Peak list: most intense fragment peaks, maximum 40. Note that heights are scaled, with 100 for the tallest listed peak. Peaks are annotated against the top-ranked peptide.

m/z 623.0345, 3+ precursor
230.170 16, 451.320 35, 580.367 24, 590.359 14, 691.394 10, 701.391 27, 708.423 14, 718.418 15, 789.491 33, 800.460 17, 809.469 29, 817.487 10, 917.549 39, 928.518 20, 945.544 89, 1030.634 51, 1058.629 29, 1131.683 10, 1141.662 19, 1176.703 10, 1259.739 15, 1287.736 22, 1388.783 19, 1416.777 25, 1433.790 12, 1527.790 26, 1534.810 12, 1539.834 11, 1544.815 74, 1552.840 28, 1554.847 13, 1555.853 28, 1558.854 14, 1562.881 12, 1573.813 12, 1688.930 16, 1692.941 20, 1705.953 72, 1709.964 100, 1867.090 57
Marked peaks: [(451.320, "y1"), (580.367, "y2"), (590.359, "b2"), (691.394, "y3-NH3"), (701.391, "b3-NH3"), (708.423, "y3"), (718.418, "b3"), (789.491, "a4"), (800.460, "b4-NH3"), (809.469, "y4"), (817.487, "b4"), (917.549, "a5"), (928.518, "b5-NH3"), (945.544, "b5"), (1030.634, "a6"), (1058.629, "b6"), (1141.662, "b7-H2O"), (1259.739, "y8-H2O"), (1287.736, "b8"), (1388.783, "y9-H2O"), (1416.777, "b9"), (1867.090, "prec")]
Sequence: [+304.2071]-REQVQITQEK[+304.2071]
Assignment confidence: confident
Molecular formula: C68[13C]14H141N19[15N]4O25; Precursor mass error: -0.2 ppm; Matched intensity: 56%; Bonds covered: 8 of 9; Source protein: Titin (TTN, Q8WZ42); Residues: 637-646; Organism: Homo sapiens; Measured neutral mass: 1866.082 Da; Residues the ladder does not order: R1-E2

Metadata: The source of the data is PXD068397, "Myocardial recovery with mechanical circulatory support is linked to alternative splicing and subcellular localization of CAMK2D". Sampled organism(s): Homo sapiens. The digestion used trypsin. Spectrometer: Q Exactive HF-X. Where isotope peaks gave a fragment's charge, it was converted to its singly charged m/z.